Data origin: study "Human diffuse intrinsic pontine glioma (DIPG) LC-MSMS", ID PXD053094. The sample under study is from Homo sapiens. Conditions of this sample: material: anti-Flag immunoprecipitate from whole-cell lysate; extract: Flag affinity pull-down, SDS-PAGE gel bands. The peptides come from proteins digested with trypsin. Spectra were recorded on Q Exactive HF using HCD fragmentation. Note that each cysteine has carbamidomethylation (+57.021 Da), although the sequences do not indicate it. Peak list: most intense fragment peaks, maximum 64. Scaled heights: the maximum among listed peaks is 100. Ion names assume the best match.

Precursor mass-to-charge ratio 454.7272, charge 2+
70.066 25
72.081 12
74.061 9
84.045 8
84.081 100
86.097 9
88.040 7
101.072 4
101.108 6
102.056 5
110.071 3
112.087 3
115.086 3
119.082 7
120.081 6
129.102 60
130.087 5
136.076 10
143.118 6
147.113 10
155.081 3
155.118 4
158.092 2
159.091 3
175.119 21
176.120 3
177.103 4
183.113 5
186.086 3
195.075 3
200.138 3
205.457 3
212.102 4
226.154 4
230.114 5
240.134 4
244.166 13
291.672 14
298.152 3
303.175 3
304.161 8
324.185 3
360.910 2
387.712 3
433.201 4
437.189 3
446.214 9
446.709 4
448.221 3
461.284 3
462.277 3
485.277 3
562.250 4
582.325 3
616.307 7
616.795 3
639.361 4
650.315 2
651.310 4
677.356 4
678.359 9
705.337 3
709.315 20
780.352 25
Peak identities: 175.119 (y1 +R), 304.161 (y2 +E), 433.201 (y3 +E), 562.250 (y4 +E), 709.315 (y5 +F), 780.352 (y6 +A), 200.138 (b2 +KA), 158.092 (y1-NH3), 183.113 (b2-NH3), 230.114 (b4-NH3 2+), 101.108 (a1), 446.214 (p-NH3 2+), 84.045 (imm. E-H2O), 84.081 (imm. K-NH3), 102.056 (imm. E), 112.087 (imm. R-NH3), 120.081 (imm. F), 176.120 (y1 iso1)
First choice: KAFEEER (0.99)
Modifications: none | Theoretical neutral mass: 907.4399 Da | Precursor error: -0.1 ppm | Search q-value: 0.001 | Measured neutral mass: 907.440 Da | Stretches of unproven order: none